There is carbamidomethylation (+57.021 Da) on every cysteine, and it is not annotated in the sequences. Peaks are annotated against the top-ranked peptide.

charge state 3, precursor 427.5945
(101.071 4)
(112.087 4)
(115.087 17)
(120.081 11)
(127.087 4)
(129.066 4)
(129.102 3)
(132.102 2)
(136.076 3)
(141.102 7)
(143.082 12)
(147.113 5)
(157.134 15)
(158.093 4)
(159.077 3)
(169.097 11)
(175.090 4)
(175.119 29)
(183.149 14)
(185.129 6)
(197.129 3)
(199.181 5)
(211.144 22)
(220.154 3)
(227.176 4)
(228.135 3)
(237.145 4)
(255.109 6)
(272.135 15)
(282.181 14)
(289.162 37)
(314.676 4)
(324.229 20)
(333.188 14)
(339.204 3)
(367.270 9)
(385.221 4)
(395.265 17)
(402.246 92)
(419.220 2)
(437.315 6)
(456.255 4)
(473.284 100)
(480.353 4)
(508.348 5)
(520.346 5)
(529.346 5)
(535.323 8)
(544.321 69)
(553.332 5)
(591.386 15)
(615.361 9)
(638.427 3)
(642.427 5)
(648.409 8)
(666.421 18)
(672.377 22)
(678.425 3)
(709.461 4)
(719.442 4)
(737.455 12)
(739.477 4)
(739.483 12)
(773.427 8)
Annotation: y1 at 175.119; y2 at 289.162; y3 at 402.246; y4 at 473.284; y4 2+ at 237.145; y5 at 544.321; y6 at 615.361; y7 at 672.377; y8 at 773.427; b2 at 169.097; b3 at 282.181; b4 at 395.265; b5 at 508.348; b7 at 666.421; b8 at 737.455; y1-NH3 at 158.093; y2-NH3 at 272.135; y3-NH3 at 385.221; y4-NH3 at 456.255; b6-H2O at 591.386; b7-H2O at 648.409; b8-H2O at 719.442; a2 at 141.102; a4 at 367.270; a5 at 480.353; a7 at 638.427; a8 at 709.461; GA-CO internal at 101.071; AA-CO internal at 115.087; GA internal at 129.066; AA internal at 143.082; AL-CO internal at 157.134; TG internal at 159.077; PL-CO internal at 183.149; AL internal at 185.129; LI-CO internal at 199.181; PL internal at 211.144; LI internal at 227.176; LN internal at 228.135; PLI internal at 324.229; PLIL internal at 437.315; immonium R-NH3 at 112.087
Peptide: APLILTGAAALNR, probability 99%
Formula: C57H101N17O16 | Theoretical neutral mass: 1279.7612 Da | Mass error: +0.4 ppm | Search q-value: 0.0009 | Organism: Trypanosoma brucei | Neutral mass: 1279.762 Da | Termini: one end was not made by the enzyme | Stretches of unproven order: A1-P2

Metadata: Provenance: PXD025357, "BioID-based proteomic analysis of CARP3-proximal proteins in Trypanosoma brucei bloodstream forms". Source species: Trypanosoma brucei. Sample conditions: material: cells; time: bloodstream form. The proteins had been digested by trypsin. Recorded on Q Exactive. Fragments with a clear isotope pattern were recalculated as singly charged ions.